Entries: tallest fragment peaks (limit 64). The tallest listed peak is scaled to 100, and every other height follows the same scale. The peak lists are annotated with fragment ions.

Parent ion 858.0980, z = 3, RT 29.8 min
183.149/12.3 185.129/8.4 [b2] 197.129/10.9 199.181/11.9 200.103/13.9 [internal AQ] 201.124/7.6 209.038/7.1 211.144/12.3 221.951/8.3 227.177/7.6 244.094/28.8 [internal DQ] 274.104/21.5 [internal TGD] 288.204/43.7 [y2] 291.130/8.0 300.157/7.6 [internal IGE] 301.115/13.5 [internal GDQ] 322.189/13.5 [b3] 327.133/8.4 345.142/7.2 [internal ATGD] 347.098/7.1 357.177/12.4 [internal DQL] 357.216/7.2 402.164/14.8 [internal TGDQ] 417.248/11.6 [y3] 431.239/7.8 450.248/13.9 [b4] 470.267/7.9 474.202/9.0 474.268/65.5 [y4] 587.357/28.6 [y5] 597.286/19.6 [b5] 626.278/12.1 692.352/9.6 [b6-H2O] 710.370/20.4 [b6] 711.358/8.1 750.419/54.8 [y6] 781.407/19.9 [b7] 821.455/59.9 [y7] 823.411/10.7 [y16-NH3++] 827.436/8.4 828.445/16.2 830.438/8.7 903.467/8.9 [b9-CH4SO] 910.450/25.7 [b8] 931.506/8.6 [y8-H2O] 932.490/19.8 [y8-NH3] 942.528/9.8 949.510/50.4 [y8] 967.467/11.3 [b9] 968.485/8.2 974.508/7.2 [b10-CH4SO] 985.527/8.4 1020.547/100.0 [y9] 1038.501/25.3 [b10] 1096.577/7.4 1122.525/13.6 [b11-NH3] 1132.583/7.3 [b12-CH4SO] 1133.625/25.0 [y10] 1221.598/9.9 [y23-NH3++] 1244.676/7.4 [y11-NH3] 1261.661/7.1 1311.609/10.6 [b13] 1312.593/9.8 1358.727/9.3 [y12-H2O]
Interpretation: LAHQM(ox)IAEGATGDQLAQAYIGELR
Confidence in the match: firm
Formula: C110H178N32O37S
Bond coverage: 19 of 23
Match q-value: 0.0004
Species: Nitrospira moscoviensis
Neutral mass: 2571.272 Da

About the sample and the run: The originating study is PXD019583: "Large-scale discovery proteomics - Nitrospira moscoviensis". The sample analysed here came from Nitrospira moscoviensis. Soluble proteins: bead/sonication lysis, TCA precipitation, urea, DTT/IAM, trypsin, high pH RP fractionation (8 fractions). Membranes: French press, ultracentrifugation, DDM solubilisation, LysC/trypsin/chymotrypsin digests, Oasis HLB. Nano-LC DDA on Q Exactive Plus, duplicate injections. The sample: strain: M-1; genome: NZ_CP011801.1; material: cells; medium: NOB mineral salts medium with nitrite; setting: membrane bioreactor, steady state; extract: membrane protein fraction (DDM solubilised). Enzyme used for proteolysis: trypsin.